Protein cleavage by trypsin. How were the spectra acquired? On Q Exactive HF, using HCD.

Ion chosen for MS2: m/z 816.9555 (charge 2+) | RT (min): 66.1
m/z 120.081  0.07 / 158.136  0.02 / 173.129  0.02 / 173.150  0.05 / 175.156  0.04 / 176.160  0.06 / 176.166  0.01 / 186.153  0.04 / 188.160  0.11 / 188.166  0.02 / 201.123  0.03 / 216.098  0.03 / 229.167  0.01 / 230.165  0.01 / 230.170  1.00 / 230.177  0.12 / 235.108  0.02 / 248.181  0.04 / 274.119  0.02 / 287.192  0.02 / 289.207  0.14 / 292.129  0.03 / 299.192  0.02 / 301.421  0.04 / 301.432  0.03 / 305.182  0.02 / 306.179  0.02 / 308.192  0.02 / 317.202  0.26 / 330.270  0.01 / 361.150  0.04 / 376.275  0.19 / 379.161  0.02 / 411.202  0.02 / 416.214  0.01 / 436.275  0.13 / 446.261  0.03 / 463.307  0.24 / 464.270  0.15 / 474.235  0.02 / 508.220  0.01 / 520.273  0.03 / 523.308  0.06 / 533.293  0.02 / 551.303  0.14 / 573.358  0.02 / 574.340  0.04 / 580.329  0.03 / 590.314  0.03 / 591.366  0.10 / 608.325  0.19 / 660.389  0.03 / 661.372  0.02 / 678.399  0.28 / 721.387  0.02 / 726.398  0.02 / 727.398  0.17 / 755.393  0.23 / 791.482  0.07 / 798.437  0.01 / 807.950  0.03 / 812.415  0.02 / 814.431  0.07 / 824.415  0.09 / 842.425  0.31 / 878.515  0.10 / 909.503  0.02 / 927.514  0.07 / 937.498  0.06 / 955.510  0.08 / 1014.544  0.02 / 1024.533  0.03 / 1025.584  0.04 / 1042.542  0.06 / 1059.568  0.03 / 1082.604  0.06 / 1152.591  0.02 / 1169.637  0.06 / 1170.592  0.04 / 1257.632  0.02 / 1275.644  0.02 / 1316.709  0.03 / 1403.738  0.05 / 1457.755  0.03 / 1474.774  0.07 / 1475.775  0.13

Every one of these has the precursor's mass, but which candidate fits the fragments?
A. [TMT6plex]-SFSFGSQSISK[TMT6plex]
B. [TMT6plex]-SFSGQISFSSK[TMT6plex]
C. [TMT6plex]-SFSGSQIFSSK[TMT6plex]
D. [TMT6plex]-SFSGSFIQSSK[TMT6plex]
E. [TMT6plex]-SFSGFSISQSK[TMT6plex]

Candidate E: [TMT6plex]-SFSGFSISQSK[TMT6plex]. Count of matched b and y ions: 14 for A, 12 for B, 12 for C, 16 for D and 20 for E.

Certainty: very strong
Ions assigned:
230.170  whole tag
842.425  b6
678.399  y4
317.202  b1
463.307  y2
755.393  b5
608.325  b4
376.275  y1
727.398  a5
464.270  b2
551.303  b3
289.207  a1
436.275  a2
591.366  y3
878.515  y6
824.415  b6-H2O
955.510  b7
927.514  a7
120.081  immonium F
791.482  y5
814.431  a6
523.308  a3
937.498  b7-H2O
1169.637  y9
1042.542  b8
1082.604  y8
574.340  y3-NH3
1025.584  y7
1170.592  b9
580.329  a4
660.389  y4-H2O
292.129  int(FSG)
1316.709  y10
216.098  int(SQ)
201.123  int(SI)
1024.533  b8-H2O
446.261  b2-H2O
807.950  parent-H2O(2+)
590.314  b4-H2O
173.129  int(SI-CO)
235.108  int(FS)
274.119  int(FSG-H2O)
1257.632  b10
379.161  int(SGFS)
533.293  b3-H2O
661.372  y4-NH3
573.358  y3-H2O
1152.591  b9-H2O
1014.544  a8
416.214  int(SISQ)